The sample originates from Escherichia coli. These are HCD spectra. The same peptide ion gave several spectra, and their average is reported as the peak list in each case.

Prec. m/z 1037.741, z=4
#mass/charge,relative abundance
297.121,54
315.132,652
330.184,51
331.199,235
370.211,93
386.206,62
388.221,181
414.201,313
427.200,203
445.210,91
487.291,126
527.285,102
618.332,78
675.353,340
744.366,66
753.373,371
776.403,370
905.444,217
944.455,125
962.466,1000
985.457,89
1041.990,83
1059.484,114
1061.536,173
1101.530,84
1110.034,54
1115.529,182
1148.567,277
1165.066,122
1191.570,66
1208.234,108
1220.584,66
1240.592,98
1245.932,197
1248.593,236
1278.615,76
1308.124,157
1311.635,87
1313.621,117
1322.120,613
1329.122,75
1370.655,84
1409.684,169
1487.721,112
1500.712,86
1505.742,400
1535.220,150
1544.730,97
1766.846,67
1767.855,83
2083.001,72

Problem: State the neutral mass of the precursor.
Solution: Mass (neutral) 4146.935 Da, computed as (m/z − 1.00728) × 4.

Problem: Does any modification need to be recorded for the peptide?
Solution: No, nothing to report.

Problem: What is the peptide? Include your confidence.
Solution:
  DAQVLDELMGERTDTFLFHYNFPPYSVGETGMVGSPK (0.99)

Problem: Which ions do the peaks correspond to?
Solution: y3 +SPK at 331.199 | y4 +G at 388.221 | y5 +V at 487.291 | y6 +M at 618.332 | y7 +G at 675.353 | y8 +T at 776.403 | y9 +E at 905.444 | y10 +G at 962.466 | y11 +V at 1061.536 | y12 +S at 1148.567 | y13 +Y at 1311.635 | y15 +PP at 1505.742 | y15 2+ at 753.373 | y17 +NF at 1766.846 | y34 3+ at 1278.615 | b3 +DAQ at 315.132 | b4 +V at 414.201 | b5 +L at 527.285 | b19 2+ at 1110.034 | b20 2+ +Y at 1191.570 | b21 2+ +N at 1248.593 | b22 2+ +F at 1322.120 | b23 2+ +P at 1370.655 | b25 2+ +PY at 1500.712 | y4-H2O at 370.211 | y10-H2O at 944.455 | y15-H2O at 1487.721 | y15-H2O 2+ at 744.366 | b3-H2O at 297.121 | b26-H2O 2+ at 1535.220 | a4 at 386.206 | int. PPYS at 445.210 | y17 isotope at 1767.855

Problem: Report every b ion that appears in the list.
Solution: b3, b4, b5, b19, b20, b21, b22, b23 and b25.

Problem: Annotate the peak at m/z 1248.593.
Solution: At m/z 1248.593: b21 2+, corresponding to the first 21 residues (DAQVLDELMGERTDTFLFHYN), charge 2+.

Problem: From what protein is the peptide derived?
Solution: Polyribonucleotide nucleotidyltransferase (pnp, P05055), residues 361 to 397.

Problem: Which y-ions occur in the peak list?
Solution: y3, y4, y5, y6, y7, y8, y9, y10, y11, y12, y13, y15, y17 and y34.